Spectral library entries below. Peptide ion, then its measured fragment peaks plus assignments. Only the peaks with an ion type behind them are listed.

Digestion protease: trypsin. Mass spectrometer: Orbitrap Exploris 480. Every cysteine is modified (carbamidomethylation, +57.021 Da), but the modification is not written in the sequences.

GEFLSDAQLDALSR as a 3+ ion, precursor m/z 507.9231
262.152,20 y2+
334.141,29 b3+
375.235,23 y3+
446.271,60 y4+
534.256,6 b5+
561.298,100 y5+
674.383,72 y6+
702.302,7 b7-H2O+
785.407,10 y7-NH3+
802.439,18 y7+
873.480,11 y8+
988.509,15 y9+
1075.529,22 y10+
ID confidence: secure

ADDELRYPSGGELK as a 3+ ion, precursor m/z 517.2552
260.198,32 y2+
446.255,39 y4+
514.259,14 int DELR
560.312,33 y10++
624.829,22 y11++
673.342,16 y12-H2O++
682.344,100 y12++
687.354,16 y7+
731.336,11 y13-NH3++
739.855,50 y13++
1104.500,20 b10+
ID confidence: secure

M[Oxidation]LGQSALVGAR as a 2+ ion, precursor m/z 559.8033
254.150,100 b3-CH4SO+
261.126,15 b2+
303.177,10 y3+
318.149,4 b3+
402.246,7 y4+
515.330,7 y5+
527.803,3 parent-CH4SO++
550.801,2 parent-H2O++
551.288,2 parent-NH3++
586.367,9 y6+
673.398,22 y7+
784.430,3 y8-NH3+
801.455,12 y8+
841.451,5 y9-NH3+
858.477,44 y9+
971.561,5 y10+
ID confidence: secure